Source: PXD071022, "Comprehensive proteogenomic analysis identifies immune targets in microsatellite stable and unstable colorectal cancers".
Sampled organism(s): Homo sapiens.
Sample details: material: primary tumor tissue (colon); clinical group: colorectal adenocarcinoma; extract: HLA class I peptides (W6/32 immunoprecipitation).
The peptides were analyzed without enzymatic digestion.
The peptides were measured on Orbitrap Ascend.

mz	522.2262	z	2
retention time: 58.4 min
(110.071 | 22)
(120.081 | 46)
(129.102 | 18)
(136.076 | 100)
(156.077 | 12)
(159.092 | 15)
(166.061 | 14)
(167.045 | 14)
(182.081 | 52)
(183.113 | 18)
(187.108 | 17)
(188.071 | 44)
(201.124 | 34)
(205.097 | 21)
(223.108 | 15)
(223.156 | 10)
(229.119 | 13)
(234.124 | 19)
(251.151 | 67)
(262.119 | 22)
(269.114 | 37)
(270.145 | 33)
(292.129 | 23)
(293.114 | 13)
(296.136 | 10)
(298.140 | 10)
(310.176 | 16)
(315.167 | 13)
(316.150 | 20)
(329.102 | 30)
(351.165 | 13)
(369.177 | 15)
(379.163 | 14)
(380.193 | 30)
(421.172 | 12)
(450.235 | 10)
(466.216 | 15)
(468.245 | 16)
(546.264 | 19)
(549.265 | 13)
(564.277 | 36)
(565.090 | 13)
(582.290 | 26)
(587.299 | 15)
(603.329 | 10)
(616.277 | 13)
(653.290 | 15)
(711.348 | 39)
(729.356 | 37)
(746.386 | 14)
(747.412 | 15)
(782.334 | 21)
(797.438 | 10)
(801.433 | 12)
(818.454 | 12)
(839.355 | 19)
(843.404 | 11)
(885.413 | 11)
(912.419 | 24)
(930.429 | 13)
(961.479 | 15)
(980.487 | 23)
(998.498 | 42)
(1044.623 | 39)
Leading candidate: SHALEDEGW
Assignment confidence: fairly high
Elemental formula: C45H62N12O17
Monoisotopic mass: 1042.4356 Da
Share of listed intensity explained: 10%
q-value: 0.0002
From protein: Cdc42 effector protein 4 (CDC42EP4, Q9H3Q1)
Residues: 278-286
Species: Homo sapiens
Neutral mass: 1042.438 Da
Annotated peaks: 110.07 is H immonium | 159.09 is W immonium | 205.10 is y1 | 262.12 is y2 | 296.14 is b3 | 653.29 is b6 | 782.33 is b7 | 839.36 is b8